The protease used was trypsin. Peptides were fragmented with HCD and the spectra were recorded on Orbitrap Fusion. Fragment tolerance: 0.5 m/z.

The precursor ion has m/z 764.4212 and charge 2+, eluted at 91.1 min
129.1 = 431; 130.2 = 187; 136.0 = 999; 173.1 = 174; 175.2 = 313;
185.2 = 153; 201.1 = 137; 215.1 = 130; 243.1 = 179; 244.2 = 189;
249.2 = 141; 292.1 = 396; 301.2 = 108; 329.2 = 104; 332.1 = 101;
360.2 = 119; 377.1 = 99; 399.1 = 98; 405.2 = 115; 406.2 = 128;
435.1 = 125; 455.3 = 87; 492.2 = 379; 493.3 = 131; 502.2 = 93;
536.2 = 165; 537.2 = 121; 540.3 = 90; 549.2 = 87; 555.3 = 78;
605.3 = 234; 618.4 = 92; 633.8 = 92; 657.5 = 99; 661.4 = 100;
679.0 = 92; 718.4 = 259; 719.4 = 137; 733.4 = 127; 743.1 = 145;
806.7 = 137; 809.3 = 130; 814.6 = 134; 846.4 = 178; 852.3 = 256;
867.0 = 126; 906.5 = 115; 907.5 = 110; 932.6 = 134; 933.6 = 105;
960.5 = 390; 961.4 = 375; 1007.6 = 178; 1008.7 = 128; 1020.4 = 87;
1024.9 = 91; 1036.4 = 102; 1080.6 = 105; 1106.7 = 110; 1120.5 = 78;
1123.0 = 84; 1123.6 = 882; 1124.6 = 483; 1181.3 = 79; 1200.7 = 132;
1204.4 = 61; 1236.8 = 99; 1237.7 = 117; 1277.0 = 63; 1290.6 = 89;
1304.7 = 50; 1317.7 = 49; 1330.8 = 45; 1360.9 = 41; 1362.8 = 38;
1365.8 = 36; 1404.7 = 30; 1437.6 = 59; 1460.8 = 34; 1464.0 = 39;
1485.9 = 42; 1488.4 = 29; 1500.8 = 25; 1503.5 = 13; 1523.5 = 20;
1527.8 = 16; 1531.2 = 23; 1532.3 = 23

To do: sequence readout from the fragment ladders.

The neutral mass calculated from the precursor m/z 764.4212 and charge 2+ is 1526.828 Da.

y ladder as read from the C-terminus, with water plus a proton (19.018) as the base:
y1 175.2: +156.2 = R
y3 435.1: +259.9 = a gap that fits E + M, or F + L/I, or L/I + M(+15.99), or P + Y (order open)
y4 492.2: +57.1 = G
y5 605.3: +113.1 = L/I
y6 718.4: +113.1 = L/I
y7 846.4: +128.0 = K/Q
y8 960.5: +114.1 = N
y9 1123.6: +163.1 = Y
y10 1236.8: +113.2 = L/I
Going from the last y ion to the whole peptide (MH+): 291.0 = a gap that fits K/Q + Y (order open)

b ions in order from the N-terminus, measured from a proton (1.007):
b 129.1: +128.1 = a gap that fits K/Q, or A + G (order open)
b 292.1: +163.0 = Y
b 405.2: +113.1 = L/I
b 1036.4: +631.2 = an open gap

Together the steps give <128.1>YLYN(K/Q)LLG<259.9>R, with each open stretch written as its mass. Read L as L or I.

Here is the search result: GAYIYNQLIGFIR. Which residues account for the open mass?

128.1: GA, 128.059 by calculation
259.9: FI, 260.152 by calculation
Whole peptide: calculated 1526.825 Da, measured 1526.828.

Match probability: 0.99
Fragment assignments: immonium Y = 136.0, y9 = 1123.6, y9 iso1 = 1124.6, b2 = 129.1, b3 = 292.1, y8 = 960.5, y4 = 492.2, y1 = 175.2, y6 = 718.4, y5 = 605.3, y7 = 846.4, y6 iso1 = 719.4, y4 iso1 = 493.3, y3 = 435.1, b4 = 405.2, b8-NH3 = 906.5, b9 = 1036.4, a4 = 377.1, y10 = 1236.8, a5 = 540.3